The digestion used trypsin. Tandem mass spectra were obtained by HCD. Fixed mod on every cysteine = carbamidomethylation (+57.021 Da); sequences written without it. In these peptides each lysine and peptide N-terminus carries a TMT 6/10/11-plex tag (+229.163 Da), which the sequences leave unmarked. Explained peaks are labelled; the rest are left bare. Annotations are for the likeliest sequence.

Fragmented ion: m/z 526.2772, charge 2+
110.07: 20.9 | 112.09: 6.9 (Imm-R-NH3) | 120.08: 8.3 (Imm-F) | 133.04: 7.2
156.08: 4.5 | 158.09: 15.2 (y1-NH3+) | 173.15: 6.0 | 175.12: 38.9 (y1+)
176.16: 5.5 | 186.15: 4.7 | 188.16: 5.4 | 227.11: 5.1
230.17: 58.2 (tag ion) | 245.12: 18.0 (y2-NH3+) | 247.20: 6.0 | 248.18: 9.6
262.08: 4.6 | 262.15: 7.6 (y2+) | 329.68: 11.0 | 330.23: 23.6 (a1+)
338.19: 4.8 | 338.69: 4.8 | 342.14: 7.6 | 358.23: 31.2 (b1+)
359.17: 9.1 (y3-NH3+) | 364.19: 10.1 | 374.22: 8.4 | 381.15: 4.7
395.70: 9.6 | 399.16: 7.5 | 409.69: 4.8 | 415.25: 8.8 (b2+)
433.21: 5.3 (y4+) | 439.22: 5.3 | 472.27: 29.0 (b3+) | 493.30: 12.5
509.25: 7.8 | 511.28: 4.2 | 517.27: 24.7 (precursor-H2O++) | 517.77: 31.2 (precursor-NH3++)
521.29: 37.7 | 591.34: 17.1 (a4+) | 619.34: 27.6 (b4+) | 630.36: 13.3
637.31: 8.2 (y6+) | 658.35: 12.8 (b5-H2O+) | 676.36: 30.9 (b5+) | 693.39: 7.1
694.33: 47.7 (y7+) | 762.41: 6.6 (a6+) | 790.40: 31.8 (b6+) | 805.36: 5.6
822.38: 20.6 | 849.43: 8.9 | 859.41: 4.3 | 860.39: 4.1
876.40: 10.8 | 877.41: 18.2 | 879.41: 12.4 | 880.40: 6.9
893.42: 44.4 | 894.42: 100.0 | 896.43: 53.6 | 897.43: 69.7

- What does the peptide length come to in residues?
  A total of 8 residues.

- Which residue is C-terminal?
  Arginine (R).

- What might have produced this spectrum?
  * QGGFGNSR 99%

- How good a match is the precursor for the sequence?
  Taking 526.2777 as the calculated m/z, the error equals -1.0 ppm.

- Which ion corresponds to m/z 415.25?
  Identity of m/z 415.25: b2+ - the first 2 residues (QG), charge 1+.

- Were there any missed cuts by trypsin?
  There are none.